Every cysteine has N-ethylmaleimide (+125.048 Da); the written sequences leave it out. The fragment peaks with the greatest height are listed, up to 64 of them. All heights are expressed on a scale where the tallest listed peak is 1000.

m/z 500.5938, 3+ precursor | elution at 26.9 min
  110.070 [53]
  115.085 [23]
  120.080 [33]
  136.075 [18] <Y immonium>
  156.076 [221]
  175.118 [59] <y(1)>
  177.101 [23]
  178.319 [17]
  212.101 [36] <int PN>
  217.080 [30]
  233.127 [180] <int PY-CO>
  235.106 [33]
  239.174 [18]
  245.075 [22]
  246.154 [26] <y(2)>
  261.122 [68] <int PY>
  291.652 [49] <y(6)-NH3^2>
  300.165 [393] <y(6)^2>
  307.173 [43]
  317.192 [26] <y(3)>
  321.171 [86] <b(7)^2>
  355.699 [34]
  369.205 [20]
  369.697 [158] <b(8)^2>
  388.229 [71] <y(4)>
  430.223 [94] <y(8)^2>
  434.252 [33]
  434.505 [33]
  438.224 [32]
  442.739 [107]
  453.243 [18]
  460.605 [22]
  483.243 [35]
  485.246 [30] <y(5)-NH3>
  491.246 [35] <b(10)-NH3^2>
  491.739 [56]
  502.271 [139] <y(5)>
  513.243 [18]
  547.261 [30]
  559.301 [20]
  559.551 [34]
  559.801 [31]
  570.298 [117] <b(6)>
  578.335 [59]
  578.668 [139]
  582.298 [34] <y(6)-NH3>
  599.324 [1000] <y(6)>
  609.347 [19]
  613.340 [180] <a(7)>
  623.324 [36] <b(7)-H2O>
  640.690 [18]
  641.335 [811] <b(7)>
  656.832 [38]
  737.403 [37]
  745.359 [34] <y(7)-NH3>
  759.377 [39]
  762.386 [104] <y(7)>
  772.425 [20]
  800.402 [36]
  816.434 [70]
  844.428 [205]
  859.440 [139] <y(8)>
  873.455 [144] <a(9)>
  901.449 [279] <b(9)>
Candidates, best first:
#1 ERVGAGAPYPNAAAR: near certain
Modified residues: none
Formula: C64H102N22O20
Bond coverage: 9 of 14
Order not fixed by the main ion series: E1-G6

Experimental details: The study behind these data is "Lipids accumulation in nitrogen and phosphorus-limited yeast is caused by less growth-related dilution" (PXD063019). Species in the dataset: Yarrowia lipolytica and Rhodotorula toruloides. Experimental condition: strain: IFO0880; material: cells; method: label-free data-dependent acquisition, Orbitrap Fusion Lumos. Protein cleavage by trypsin. The technique used to fragment the peptides was HCD.